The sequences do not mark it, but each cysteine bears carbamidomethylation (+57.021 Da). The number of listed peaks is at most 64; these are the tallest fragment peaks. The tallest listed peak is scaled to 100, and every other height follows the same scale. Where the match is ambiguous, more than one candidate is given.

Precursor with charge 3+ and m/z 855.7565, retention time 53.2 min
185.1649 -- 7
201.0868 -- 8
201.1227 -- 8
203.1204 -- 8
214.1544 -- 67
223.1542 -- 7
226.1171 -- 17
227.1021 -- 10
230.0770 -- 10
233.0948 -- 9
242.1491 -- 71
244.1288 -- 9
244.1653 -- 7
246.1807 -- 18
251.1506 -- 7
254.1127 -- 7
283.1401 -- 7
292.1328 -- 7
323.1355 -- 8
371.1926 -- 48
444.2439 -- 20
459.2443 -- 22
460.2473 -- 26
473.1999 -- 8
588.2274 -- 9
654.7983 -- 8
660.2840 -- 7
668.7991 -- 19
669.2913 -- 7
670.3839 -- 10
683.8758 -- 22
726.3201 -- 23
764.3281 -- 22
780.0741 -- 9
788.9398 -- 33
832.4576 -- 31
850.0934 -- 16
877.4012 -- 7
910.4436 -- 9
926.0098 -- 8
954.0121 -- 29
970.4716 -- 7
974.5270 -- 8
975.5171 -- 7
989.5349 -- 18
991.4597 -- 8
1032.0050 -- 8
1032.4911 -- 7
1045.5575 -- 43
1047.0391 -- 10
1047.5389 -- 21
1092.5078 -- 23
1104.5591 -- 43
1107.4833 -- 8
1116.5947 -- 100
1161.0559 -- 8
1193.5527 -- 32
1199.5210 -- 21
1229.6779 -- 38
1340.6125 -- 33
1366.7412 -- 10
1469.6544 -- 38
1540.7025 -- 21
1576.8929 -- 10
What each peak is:
ion	m/z
y2+ +VK	246.1807
y8++	444.2439
y9+ +S	974.5270
y10+ +A	1045.5575
y11+ +A	1116.5947
y12+ +I	1229.6779
y13+ +H	1366.7412
y13++	683.8758
y15+ +PL	1576.8929
y15++	788.9398
y16++ +S	832.4576
y18++ +GW	954.0121
y19++ +A	989.5349
y20++ +D	1047.0391
y21++ +D	1104.5591
b2+ +ND	230.0770
b4+ +KD	473.1999
b5+ +D	588.2274
b11+	1199.5210
b12++ +H	668.7991
b12-NH3++	660.2840
prec-NH3+++	850.0934
int LH-CO	223.1542
int DK	244.1288
int LH	251.1506
y20++ iso1	1047.5389
Candidate peptides:
#1 NDKDDAGWSPLHIAASAGRDEIVK 99%
Error: -5.6 ppm
Matched intensity: 47%
Taxon: Homo sapiens
Order not fixed by the main ion series: N1-D2, G7-W8, P10-L11, A17-I22, V23-K24

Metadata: Organism: Homo sapiens. Sample details: clinical group: rheumatoid arthritis; material: CD14+ monocytes; treatment: tocilizumab; time: 4 months; method: LC-MS/MS Q Exactive. Acquired with HCD fragmentation.